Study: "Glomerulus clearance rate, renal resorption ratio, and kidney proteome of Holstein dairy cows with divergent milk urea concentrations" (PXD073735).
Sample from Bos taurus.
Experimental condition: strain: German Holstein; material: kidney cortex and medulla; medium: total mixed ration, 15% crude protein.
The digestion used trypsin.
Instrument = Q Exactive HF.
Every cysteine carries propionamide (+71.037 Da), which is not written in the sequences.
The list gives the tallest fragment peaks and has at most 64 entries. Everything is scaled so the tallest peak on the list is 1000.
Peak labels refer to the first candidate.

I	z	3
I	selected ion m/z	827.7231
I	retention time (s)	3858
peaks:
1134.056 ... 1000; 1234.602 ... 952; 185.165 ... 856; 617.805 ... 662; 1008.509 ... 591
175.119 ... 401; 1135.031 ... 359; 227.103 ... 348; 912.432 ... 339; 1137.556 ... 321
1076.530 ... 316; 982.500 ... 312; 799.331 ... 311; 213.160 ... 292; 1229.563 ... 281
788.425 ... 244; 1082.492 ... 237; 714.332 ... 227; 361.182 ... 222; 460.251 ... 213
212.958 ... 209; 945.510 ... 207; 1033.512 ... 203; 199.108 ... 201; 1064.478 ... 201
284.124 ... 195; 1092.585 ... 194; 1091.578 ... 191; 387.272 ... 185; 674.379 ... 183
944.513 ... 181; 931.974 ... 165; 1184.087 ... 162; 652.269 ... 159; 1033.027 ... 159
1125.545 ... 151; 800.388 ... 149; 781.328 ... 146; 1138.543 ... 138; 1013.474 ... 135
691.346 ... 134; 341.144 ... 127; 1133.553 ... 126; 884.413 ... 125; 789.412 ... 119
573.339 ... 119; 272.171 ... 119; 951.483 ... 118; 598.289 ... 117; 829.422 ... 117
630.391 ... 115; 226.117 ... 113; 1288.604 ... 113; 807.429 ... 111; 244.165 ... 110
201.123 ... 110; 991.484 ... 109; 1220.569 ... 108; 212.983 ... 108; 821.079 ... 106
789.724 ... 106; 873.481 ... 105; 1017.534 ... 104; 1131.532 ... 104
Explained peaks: 175.119 (y1) | 284.124 (internal PEG) | 361.182 (y3) | 460.251 (y4) | 573.339 (y5) | 617.805 (y11++) | 652.269 (b6) | 674.379 (y6) | 691.346 (y12++) | 781.328 (b7-H2O) | 788.425 (y7) | 799.331 (b7) | 912.432 (b8) | 951.483 (y8) | 991.484 (y9-NH3) | 1008.509 (y9) | 1013.474 (b9) | 1082.492 (b10-H2O) | 1137.556 (y10) | 1229.563 (b11-H2O) | 1234.602 (y11)
Best hit: EANAHEFITSFPEGYNTIVGER
Estimated probability: 90%
PTMs: none
Elemental formula: C110H161N29O37
Calculated mass: 2480.1608 Da
Mass error: -5.4 ppm
Intensity explained: 41%
Bond coverage: 15 of 21
From protein: Mitochondrial potassium channel ATP-binding subunit (ABCB8, G3MYQ9)
Measured neutral mass: 2480.147 Da
Residues whose order the peaks leave open: E1-E6, G20-E21